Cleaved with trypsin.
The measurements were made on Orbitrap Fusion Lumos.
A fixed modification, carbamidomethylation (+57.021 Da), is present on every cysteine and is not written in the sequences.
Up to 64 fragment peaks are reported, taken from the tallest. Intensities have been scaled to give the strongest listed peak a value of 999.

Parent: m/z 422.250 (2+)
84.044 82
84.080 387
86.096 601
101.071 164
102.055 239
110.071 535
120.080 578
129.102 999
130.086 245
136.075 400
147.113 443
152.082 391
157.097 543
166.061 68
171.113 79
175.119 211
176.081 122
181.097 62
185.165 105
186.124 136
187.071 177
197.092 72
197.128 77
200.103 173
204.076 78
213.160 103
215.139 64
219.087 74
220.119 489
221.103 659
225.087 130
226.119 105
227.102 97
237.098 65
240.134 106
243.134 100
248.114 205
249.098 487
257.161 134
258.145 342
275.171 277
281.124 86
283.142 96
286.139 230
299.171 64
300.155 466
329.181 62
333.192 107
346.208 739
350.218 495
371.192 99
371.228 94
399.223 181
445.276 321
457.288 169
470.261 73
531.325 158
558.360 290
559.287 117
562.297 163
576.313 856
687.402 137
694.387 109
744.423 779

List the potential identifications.
VGELVAQK
Certainty: firm, 99%

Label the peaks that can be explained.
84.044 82 imm E-H2O
84.080 387 imm K-NH3
86.096 601 imm L/I
101.071 164 imm Q
102.055 239 imm E
110.071 535 unassigned
120.080 578 unassigned
129.102 999 a2
130.086 245 y1-NH3
136.075 400 unassigned
147.113 443 y1
152.082 391 unassigned
157.097 543 b2
166.061 68 unassigned
171.113 79 unassigned
175.119 211 unassigned
176.081 122 unassigned
181.097 62 unassigned
185.165 105 unassigned
186.124 136 unassigned
187.071 177 unassigned
197.092 72 unassigned
197.128 77 unassigned
200.103 173 unassigned
204.076 78 unassigned
213.160 103 unassigned
215.139 64 unassigned
219.087 74 unassigned
220.119 489 unassigned
221.103 659 unassigned
225.087 130 unassigned
226.119 105 unassigned
227.102 97 unassigned
237.098 65 unassigned
240.134 106 unassigned
243.134 100 unassigned
248.114 205 unassigned
249.098 487 unassigned
257.161 134 y2-H2O
258.145 342 a3
275.171 277 y2
281.124 86 unassigned
283.142 96 unassigned
286.139 230 b3
299.171 64 internal VAQ
300.155 466 internal GEL
329.181 62 y3-NH3
333.192 107 unassigned
346.208 739 y3
350.218 495 unassigned
371.192 99 unassigned
371.228 94 a4
399.223 181 b4
445.276 321 y4
457.288 169 unassigned
470.261 73 unassigned
531.325 158 unassigned
558.360 290 y5
559.287 117 unassigned
562.297 163 unassigned
576.313 856 unassigned
687.402 137 y6
694.387 109 unassigned
744.423 779 y7

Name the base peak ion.
The m/z 129.102 peak is a2, meaning the first 2 residues (VG), charge 1+, minus CO.